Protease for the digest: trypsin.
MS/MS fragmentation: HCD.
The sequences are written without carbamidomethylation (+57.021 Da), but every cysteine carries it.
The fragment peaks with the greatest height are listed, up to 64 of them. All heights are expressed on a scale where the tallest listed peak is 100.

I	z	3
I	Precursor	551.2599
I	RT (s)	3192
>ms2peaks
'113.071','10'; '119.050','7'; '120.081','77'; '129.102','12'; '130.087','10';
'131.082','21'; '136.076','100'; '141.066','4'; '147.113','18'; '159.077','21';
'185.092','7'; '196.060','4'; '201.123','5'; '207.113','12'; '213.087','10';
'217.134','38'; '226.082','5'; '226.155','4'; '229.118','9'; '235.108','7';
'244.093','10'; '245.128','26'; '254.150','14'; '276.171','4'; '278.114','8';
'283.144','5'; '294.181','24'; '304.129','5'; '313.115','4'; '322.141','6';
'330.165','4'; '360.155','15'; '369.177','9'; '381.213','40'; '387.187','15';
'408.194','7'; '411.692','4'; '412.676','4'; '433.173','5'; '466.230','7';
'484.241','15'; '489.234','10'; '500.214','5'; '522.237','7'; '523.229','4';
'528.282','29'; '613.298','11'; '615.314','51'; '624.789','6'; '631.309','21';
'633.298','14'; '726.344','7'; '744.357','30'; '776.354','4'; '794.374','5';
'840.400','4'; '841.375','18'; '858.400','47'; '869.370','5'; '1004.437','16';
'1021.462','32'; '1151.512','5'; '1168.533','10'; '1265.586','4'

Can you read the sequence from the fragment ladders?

The precursor is at m/z 551.2599, its charge is 3+, and its neutral mass is 1650.758 Da.

Stepping through the y ions from the C-terminus, beginning from water plus a proton (19.018):
y1 147.113: +128.095 = K
y2 294.181: +147.068 = F
y3 381.213: +87.032 = S
y4 528.282: +147.069 = F
y5 615.314: +87.032 = S
y6 744.357: +129.043 = E
y7 858.400: +114.043 = N
y8 1021.462: +163.062 = Y
y9 1168.533: +147.071 = F
y10 1265.586: +97.053 = P
Step from the final y ion to the whole peptide (MH+): 386.18 = an unread stretch

b-ion ladder, read starting at the N-terminus, from a single proton (1.007):
b2 159.077: +158.070 = a gap that fits A + S, or G + T (order open)
b4 387.187: +228.110 = a gap that fits D + L/I, or E + V, or M + P (order open)
b5 484.241: +97.054 = P
b6 631.309: +147.068 = F
b7 794.374: +163.065 = Y

The steps fix <158.070><228.110>PFYNESFSFK, where a mass stands for residues that they leave open.

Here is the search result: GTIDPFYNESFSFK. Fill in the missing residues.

GT weighs 158.069, for the gap of 158.070.
ID weighs 228.111, for the gap of 228.110.
Total: 1650.757 Da calculated, 1650.758 Da from the precursor.

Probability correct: 99%
Marked peaks: 147.113 -> y1 | 294.181 -> y2 | 381.213 -> y3 | 528.282 -> y4 | 615.314 -> y5 | 744.357 -> y6 | 858.400 -> y7 | 1021.462 -> y8 | 1168.533 -> y9 | 1265.586 -> y10 | 633.298 -> y10(2+) | 159.077 -> b2 | 387.187 -> b4 | 484.241 -> b5 | 631.309 -> b6 | 794.374 -> b7 | 129.102 -> y1-H2O | 130.087 -> y1-NH3 | 276.171 -> y2-H2O | 726.344 -> y6-H2O | 841.375 -> y7-NH3 | 1004.437 -> y8-NH3 | 1151.512 -> y9-NH3 | 141.066 -> b2-H2O | 254.150 -> b3-H2O | 369.177 -> b4-H2O | 466.230 -> b5-H2O | 613.298 -> b6-H2O | 776.354 -> b7-H2O | 131.082 -> a2 | 185.092 -> internal DP-CO | 201.123 -> internal ID-CO | 207.113 -> internal SF-CO | 213.087 -> internal DP | 217.134 -> internal PF-CO | 226.082 -> internal NE-H2O | 229.118 -> internal ID | 235.108 -> internal SF | 244.093 -> internal NE | 245.128 -> internal PF | 278.114 -> internal YN | 304.129 -> internal SFS-H2O | 322.141 -> internal SFS | 330.165 -> internal TID | 360.155 -> internal DPF | 408.194 -> internal PFY | 522.237 -> internal PFYN | 120.081 -> immonium F | 136.076 -> immonium Y